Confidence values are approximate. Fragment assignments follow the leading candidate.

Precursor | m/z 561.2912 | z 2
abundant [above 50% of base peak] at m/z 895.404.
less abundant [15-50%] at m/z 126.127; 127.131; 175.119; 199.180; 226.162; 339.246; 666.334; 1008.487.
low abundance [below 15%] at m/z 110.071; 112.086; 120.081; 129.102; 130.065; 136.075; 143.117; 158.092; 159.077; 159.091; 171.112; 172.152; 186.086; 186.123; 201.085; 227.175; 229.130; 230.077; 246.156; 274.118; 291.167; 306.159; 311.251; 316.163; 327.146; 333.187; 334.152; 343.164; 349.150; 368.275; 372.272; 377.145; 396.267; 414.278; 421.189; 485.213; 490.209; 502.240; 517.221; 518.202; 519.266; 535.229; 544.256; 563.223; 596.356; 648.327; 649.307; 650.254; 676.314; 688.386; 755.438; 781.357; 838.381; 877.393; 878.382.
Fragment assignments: 175.12 y1 +R | 246.16 y2 +A | 333.19 y3 +S | 519.27 y4 +W | 666.33 y5 +F | 781.36 y6 +D | 838.38 y7 +G | 895.40 y8 +G | 1008.49 y9 +L | 227.18 b2 +LL | 158.09 y1-NH3 | 229.13 y2-NH3 | 316.16 y3-NH3 | 502.24 y4-NH3 | 648.33 y5-H2O | 649.31 y5-NH3 | 877.39 y8-H2O | 878.38 y8-NH3 | 199.18 a2 | 143.12 int(LG-CO) | 159.08 int(SA) | 171.11 int(LG) | 230.08 int(GGD) | 274.12 int(WS) | 306.16 int(FW-CO) | 334.15 int(FW) | 377.15 int(GGDF) | 421.19 int(FWS) | 112.09 imm(R-NH3) | 120.08 imm(F) | 159.09 imm(W)
Interpretation: LLGGDFWSAR
Assignment confidence: firm, 99%
Mods: none
Theoretical neutral mass: 1120.5665 Da
Mass error: +1.2 ppm
Explained intensity: 64%
Bonds covered: 9 of 9
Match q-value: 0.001
Organism: Actinosynnema pretiosum
Residues whose order the peaks leave open: none

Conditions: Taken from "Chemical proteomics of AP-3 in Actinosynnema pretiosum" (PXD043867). Species sampled: Actinosynnema pretiosum. Protease for the digest: trypsin. Acquisition: HCD on Orbitrap Fusion Lumos.